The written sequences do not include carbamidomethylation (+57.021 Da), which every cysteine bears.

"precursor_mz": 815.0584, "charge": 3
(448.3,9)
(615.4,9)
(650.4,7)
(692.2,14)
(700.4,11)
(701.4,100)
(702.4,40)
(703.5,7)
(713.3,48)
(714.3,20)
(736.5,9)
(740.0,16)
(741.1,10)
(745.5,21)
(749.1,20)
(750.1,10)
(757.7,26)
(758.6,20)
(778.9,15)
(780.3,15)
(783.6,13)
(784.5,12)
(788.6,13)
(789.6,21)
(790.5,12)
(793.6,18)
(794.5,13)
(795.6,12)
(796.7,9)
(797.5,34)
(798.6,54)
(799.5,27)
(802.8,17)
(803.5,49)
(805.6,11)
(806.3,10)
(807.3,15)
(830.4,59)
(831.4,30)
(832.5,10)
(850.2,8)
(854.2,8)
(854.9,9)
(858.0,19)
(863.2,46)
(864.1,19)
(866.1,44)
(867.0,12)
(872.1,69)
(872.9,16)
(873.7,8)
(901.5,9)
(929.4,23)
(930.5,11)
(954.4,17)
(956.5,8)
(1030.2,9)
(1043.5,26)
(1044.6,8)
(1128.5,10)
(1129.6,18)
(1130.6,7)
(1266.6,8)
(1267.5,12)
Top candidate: YANQHVPGSPFTTNVEPGVDASR
Assignment confidence: fairly high
PTMs: none
Mass error: -1.2 ppm
Matched intensity: 47%
Source protein: Filamin-C (CGI_10003521, K1PW06)
Residues: 1886-1908
Organism: Magallana gigas
Order not shown by the fragments: Y1-V6, P7-S9, P10-T12, P17-V19, D20-R23
Assigned peaks: 701.4 [y7], 872.1 [b16^2], 830.4 [y8], 798.6 [b15-H2O^2], 713.3 [b6], 866.1 [y17^2], 702.4 [y7 isotope], 831.4 [y8 isotope], 1043.5 [y10], 929.4 [y9], 745.5 [y14^2], 714.3 [b6 isotope], 954.4 [b9], 807.3 [b15^2], 930.5 [y9 isotope], 448.3 [y4], 1044.6 [y10 isotope], 650.4 [b12^2]

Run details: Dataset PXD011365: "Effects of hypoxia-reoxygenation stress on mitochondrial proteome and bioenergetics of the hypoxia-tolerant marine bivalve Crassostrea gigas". Derived from Magallana gigas. Recorded for this sample: material: gill mitochondria; extract: phosphoprotein-enriched mitochondrial proteins. Proteolysis was carried out with trypsin. Fragments were measured at unit resolution, so match them within 0.5 m/z.